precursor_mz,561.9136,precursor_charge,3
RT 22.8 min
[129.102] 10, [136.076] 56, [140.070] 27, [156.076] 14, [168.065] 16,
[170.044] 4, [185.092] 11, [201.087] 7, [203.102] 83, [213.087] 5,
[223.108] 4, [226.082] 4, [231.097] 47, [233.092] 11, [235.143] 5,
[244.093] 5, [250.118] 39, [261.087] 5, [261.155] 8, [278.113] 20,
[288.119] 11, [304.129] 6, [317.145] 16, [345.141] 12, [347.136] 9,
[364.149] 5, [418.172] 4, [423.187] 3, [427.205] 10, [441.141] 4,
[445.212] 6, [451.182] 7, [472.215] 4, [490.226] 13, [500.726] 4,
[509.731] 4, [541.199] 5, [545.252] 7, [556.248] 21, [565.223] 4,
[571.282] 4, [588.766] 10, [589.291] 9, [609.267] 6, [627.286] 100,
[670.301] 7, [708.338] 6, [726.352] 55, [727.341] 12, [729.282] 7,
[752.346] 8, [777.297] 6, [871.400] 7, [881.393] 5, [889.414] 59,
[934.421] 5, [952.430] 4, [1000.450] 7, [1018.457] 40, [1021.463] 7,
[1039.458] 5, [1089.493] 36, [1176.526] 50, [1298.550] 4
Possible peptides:
- TENYSAEYVAERDH, probability 0.99
Molecular formula: C71H102N20O28
Matched intensity: 78%
Bonds covered: 11 of 13
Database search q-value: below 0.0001
Protein: Zinc finger ZPR1-type domain-containing protein (SMACR_06257, A0A8S8ZHM8)
Protein positions: 528-541
Precursor neutral mass: 1682.719 Da
Labelled peaks: 627.29 -> y5; 203.10 -> a2; 889.41 -> y7; 136.08 -> Imm-Y; 726.35 -> y6; 1176.53 -> y10; 231.10 -> b2; 1018.46 -> y8; 250.12 -> internal NY-CO; 1089.49 -> y9; 556.25 -> y4; 278.11 -> internal NY; 317.15 -> a3; 156.08 -> y1; 345.14 -> b3; 288.12 -> internal SAE; 588.77 -> y10(2+); 427.21 -> y3; 1000.45 -> y8-H2O; 201.09 -> internal AE; 451.18 -> internal YSAE; 670.30 -> y11(2+); 871.40 -> y7-H2O; 545.25 -> y9(2+); 777.30 -> b7-H2O; 708.34 -> y6-H2O; 609.27 -> y5-H2O; 445.21 -> y7(2+); 244.09 -> internal EN; 364.15 -> internal AEY; 213.09 -> b2-H2O; 472.22 -> internal AERD; 226.08 -> internal EN-H2O; 509.73 -> y8(2+); 500.73 -> y8-H2O(2+)

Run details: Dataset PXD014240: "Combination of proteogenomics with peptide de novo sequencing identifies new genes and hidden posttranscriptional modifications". Organism(s): Sordaria macrospora. Digestion protease: trypsin.